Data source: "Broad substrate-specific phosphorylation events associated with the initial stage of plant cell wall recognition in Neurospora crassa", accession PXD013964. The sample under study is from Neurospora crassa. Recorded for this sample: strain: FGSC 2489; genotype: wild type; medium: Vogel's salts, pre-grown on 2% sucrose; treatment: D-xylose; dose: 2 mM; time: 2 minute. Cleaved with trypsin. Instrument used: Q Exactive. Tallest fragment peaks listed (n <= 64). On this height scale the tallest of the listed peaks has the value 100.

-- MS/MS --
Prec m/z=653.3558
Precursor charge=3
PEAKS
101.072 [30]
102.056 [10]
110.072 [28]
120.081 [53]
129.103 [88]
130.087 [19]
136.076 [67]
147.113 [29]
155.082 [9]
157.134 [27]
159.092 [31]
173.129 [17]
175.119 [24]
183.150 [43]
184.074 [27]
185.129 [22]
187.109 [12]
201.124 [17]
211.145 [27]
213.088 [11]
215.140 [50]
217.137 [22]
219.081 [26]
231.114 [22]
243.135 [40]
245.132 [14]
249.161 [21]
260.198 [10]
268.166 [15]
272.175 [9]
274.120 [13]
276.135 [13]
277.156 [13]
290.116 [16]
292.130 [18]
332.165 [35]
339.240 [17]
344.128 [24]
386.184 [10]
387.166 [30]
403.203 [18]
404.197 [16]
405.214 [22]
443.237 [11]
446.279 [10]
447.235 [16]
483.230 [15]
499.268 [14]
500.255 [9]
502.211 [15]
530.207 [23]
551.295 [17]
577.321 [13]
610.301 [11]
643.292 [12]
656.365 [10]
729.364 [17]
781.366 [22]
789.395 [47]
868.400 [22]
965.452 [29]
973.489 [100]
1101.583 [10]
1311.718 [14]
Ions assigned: 175.119 is y1 +R | 443.237 is y4 +PNG | 729.364 is y8 | 973.489 is y10 +PF | 1101.583 is y11 +K | 551.295 is y11^2 | 1311.718 is y13 +PI | 656.365 is y13^2 | 243.135 is b2 +IE | 215.140 is a2 | 268.166 is int GLP | 274.120 is int FSG-H2O | 292.130 is int FSG | 339.240 is int PIK | 405.214 is int FSGL | 102.056 is immonium E | 120.081 is immonium F
Call: IEFSGLPIKPFGGATPNGR
Est. probability: 90%
Other candidates: none in contention
Monoisotopic mass: 1957.0421 Da | Cleavages seen: 7 of 18 | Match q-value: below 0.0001 | From protein: Uncharacterized protein (NCU00856, Q7SFH5) | Protein's organism: Neurospora crassa | Precursor neutral mass: 1957.046 Da | Residues whose order the peaks leave open: I1-E2, F3-L6, P7-I8, P10-F11, G12-T15, P16-G18